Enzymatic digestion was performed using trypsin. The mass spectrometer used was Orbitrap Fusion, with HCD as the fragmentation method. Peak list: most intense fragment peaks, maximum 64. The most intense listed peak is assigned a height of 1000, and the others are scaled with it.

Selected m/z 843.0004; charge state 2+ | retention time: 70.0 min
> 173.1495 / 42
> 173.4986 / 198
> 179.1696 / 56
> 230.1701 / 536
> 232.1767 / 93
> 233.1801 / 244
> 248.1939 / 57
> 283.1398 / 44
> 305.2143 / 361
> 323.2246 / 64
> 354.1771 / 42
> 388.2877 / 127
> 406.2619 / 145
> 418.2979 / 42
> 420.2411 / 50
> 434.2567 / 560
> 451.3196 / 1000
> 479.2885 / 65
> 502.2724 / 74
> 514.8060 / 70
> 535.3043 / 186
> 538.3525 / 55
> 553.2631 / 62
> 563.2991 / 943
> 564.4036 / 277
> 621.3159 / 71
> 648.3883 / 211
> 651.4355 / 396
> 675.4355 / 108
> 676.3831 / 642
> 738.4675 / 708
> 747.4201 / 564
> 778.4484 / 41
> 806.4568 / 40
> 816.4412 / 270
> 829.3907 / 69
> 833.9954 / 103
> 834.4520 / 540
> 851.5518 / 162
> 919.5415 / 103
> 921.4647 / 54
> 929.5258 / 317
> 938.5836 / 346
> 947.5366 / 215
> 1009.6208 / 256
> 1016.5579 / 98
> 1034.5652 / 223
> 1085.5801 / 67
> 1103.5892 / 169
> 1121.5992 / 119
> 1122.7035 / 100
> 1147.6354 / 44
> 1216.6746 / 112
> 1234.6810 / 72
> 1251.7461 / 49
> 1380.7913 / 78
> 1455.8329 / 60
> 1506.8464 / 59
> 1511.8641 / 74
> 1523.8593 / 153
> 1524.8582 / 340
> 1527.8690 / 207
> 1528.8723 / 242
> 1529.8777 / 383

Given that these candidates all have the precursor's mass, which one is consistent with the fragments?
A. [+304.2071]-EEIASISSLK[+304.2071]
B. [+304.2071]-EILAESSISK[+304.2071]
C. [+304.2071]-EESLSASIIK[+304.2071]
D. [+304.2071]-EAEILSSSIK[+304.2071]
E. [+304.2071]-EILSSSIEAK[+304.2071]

Choice A ([+304.2071]-EEIASISSLK[+304.2071]).

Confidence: confident
Ions assigned: 451.3196: y1, 564.4036: y2, 651.4355: y3, 738.4675: y4, 851.5518: y5, 938.5836: y6, 1009.6208: y7, 1122.7035: y8, 1251.7461: y9, 434.2567: b1, 563.2991: b2, 676.3831: b3, 747.4201: b4, 834.4520: b5, 947.5366: b6, 1034.5652: b7, 1121.5992: b8, 1234.6810: b9, 816.4412: b5-H2O, 929.5258: b6-H2O, 1016.5579: b7-H2O, 1103.5892: b8-H2O, 1216.6746: b9-H2O, 406.2619: a1, 535.3043: a2, 648.3883: a3, 806.4568: a5, 919.5415: a6, 833.9954: p-H2O^2, 305.2143: tag ion